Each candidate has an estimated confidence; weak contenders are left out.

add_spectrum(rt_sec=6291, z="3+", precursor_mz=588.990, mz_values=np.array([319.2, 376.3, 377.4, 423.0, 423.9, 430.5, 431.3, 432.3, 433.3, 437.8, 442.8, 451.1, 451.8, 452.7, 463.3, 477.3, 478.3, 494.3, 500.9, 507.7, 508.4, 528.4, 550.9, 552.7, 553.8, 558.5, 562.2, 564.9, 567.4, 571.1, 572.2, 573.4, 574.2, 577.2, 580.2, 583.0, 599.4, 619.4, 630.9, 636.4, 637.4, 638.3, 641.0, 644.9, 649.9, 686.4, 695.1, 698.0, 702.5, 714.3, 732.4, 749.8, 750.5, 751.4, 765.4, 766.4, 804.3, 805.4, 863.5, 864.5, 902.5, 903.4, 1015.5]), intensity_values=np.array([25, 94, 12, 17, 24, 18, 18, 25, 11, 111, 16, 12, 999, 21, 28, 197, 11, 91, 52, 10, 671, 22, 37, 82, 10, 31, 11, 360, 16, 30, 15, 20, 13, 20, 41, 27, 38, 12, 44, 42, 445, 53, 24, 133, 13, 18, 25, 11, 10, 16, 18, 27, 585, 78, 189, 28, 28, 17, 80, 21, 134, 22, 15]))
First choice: (tmt)-C(cam)FVEHILC(cam)TK(tmt) [almost certain, 99%]
Cleavages seen: 7 of 9
From protein: Nuclear pore complex protein Nup88 (NUP88, Q99567)
Peak assignments: 376.3 -> y1, 377.4 -> y1 isotope, 432.3 -> y5++, 451.8 -> b5++, 477.3 -> y2, 478.3 -> y2 isotope, 500.9 -> y6++, 508.4 -> b6++, 564.9 -> b7++, 636.4 -> b3, 637.4 -> y3, 638.3 -> y3 isotope, 644.9 -> b8++, 750.5 -> y4, 751.4 -> y4 isotope, 765.4 -> b4, 766.4 -> b4 isotope, 863.5 -> y5, 864.5 -> y5 isotope, 902.5 -> b5, 903.4 -> b5 isotope

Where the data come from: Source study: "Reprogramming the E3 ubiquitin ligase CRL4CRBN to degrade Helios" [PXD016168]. The sample was taken from Homo sapiens. Experimental condition: run type: fraction series; strain: Jurkat; material: cells; health: T-cell acute lymphoblastic leukemia cell line; time: 4 hours; tmt channels: vehicle (DMSO) x3, ALV1 1 µM, ALV2 1 µM; fraction: 3. The enzyme used for digestion was trypsin. Precursors were fragmented using CID; instrument: Orbitrap Fusion Lumos. MS2 resolution: low (0.5 m/z tolerance).